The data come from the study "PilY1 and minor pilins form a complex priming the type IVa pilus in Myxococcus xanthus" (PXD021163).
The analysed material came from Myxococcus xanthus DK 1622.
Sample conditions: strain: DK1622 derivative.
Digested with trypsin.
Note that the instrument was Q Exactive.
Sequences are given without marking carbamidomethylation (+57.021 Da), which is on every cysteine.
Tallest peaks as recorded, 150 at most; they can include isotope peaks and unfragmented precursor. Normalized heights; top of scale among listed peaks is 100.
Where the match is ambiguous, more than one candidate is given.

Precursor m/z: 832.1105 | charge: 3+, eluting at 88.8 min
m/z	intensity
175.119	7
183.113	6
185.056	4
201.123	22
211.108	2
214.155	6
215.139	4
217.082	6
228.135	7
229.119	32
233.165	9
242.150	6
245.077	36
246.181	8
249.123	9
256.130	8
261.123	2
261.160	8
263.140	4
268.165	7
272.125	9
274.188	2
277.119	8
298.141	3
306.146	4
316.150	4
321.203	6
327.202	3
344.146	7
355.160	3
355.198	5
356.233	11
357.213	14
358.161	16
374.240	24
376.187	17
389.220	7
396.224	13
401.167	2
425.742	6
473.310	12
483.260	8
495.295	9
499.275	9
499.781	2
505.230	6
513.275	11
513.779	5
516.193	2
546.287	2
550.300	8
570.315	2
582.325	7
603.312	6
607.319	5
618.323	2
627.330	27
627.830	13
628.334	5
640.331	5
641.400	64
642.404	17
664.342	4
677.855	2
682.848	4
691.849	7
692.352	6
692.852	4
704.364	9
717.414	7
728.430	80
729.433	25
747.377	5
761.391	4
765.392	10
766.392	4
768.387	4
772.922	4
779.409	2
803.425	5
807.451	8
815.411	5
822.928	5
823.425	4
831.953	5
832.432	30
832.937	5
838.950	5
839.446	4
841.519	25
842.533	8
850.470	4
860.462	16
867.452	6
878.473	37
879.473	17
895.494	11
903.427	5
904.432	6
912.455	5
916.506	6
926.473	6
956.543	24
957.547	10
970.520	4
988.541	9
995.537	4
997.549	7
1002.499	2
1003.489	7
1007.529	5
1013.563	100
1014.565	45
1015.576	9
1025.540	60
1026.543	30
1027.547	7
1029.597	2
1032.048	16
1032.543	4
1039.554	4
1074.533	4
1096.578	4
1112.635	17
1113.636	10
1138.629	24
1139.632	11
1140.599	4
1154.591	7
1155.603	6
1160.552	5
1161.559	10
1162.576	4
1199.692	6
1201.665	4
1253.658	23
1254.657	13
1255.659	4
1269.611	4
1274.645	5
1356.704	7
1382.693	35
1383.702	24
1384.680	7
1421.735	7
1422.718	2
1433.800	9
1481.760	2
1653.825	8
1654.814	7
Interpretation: VELAHGGTLFLDEVGDISPAVQVK
Confidence: 99%
Molecular formula: C112H180N28O36; Mass error: -0.7 ppm; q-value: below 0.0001; Protein match: Sigma-54 dependent DNA-binding response regulator FrgC (frgC, Q1DD85); Taxon: Myxococcus xanthus; Precursor neutral mass: 2493.310 Da; Residues whose order the peaks leave open: V1-E2, L3-H5, P19-A20, V23-K24
Labelled peaks: y10+ at 1013.563, y7+ at 728.430, y6+ at 641.400, b10+ at 1025.540, y10+ iso1 at 1014.565, b9+ at 878.473, DE internal at 245.077, b13+ at 1382.693, b2+ at 229.119, b10+ iso1 at 1026.543, b12++ at 627.330, y7+ iso1 at 729.433, y8+ at 841.519, y3+ at 374.240, b13+ iso1 at 1383.702, y9+ at 956.543, b11+ at 1138.629, b12+ at 1253.658, a2+ at 201.123, y11+ at 1112.635, y6+ iso1 at 642.404, FLD internal at 376.187, b9+ iso1 at 879.473, LDE internal at 358.161, b9-H2O+ at 860.462, y3-NH3+ at 357.213, b12+ iso1 at 1254.657, PAVQ internal at 396.224, b12++ iso1 at 627.830, y4+ at 473.310, b11+ iso1 at 1139.632, y3-H2O+ at 356.233, b10++ at 513.275, y9+ iso1 at 957.547, b8+ at 765.392, y11+ iso1 at 1113.636, VGD internal at 272.125, PAVQV internal at 495.295, LF-CO internal at 233.165, y10+ iso2 at 1015.576, LF internal at 261.160, SPA internal at 256.130, b16+ at 1653.825, y2+ at 246.181, b5+ at 550.300, y13+ at 1356.704, a10+ at 997.549, PAV internal at 268.165, VQ internal at 228.135, b13++ at 691.849, b16+ iso1 at 1654.814, b10+ iso2 at 1027.547, DEV internal at 344.146, FLDE internal at 505.230, b13++ iso1 at 692.352, DE-CO internal at 217.082, y6++ at 321.203, b10++ iso1 at 513.779, b8-H2O+ at 747.377, b6+ at 607.319, SPAV internal at 355.198, b10-H2O+ at 1007.529, b12++ iso2 at 628.334, b7+ at 664.342, TL internal at 215.139, b12+ iso2 at 1255.659, b8+ iso1 at 766.392, DIS internal at 316.150, b13-H2O++ at 682.848, b13++ iso2 at 692.852, VQV internal at 327.202, DIS-H2O internal at 298.141, b20-H2O++ at 1002.499, b2-H2O+ at 211.108, DEVG internal at 401.167, b12-H2O++ at 618.323, b14+ at 1481.760